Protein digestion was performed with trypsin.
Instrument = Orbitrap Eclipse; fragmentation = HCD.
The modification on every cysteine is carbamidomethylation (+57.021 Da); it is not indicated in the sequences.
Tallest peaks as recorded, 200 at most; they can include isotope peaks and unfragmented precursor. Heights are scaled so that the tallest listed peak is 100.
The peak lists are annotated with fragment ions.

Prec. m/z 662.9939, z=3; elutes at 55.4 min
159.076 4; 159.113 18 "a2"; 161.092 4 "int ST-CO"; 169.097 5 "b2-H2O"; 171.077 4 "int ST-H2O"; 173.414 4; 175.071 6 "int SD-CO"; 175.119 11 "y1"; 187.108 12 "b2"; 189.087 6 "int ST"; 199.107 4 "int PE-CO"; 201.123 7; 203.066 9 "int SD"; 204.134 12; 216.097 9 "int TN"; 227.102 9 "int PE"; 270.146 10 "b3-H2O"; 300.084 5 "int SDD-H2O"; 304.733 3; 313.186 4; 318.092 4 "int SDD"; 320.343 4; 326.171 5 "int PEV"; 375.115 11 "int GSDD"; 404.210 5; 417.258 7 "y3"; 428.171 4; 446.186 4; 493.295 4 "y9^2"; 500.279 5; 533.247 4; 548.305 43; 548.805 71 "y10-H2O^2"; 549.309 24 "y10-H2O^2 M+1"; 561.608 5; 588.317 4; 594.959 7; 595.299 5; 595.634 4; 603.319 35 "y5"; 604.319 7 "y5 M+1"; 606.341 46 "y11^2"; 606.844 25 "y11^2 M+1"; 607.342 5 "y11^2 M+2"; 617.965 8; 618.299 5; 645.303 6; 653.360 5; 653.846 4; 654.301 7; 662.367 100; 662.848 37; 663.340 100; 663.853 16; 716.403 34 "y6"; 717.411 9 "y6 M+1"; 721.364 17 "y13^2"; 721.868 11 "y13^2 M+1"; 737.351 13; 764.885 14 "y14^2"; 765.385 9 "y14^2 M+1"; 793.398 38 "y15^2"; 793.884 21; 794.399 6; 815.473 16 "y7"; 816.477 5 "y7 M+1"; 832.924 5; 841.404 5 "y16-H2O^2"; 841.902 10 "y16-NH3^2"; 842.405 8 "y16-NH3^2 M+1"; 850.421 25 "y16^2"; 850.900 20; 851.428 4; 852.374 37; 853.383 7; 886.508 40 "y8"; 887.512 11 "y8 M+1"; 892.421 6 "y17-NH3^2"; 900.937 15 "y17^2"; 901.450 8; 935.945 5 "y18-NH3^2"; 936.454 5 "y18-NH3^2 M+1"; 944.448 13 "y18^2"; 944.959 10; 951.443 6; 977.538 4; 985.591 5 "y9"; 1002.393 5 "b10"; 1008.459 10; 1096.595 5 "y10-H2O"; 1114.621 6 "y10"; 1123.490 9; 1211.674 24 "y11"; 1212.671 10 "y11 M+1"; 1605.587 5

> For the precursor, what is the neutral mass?
The calculation (m/z − 1.00728) × 3 returns 1985.960 Da.

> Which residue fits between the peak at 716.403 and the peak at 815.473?
Observed difference: 99.070. Matching residue: valine (V). Residue mass: 99.068.

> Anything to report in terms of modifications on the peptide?
No, nothing to report.

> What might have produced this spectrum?
VSTNGSDDPEVAVLGENKR
Chance of being right: 0.99

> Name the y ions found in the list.
y1, y3, y5, y6, y7, y8, y9, y10, y11, y13, y14, y15, y16, y17 and y18.

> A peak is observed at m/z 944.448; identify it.
The m/z 944.448 peak is y18^2, meaning the last 18 residues (STNGSDDPEVAVLGENKR), charge 2+.

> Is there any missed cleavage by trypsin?
Cleavage was missed after K18, for a total of 1.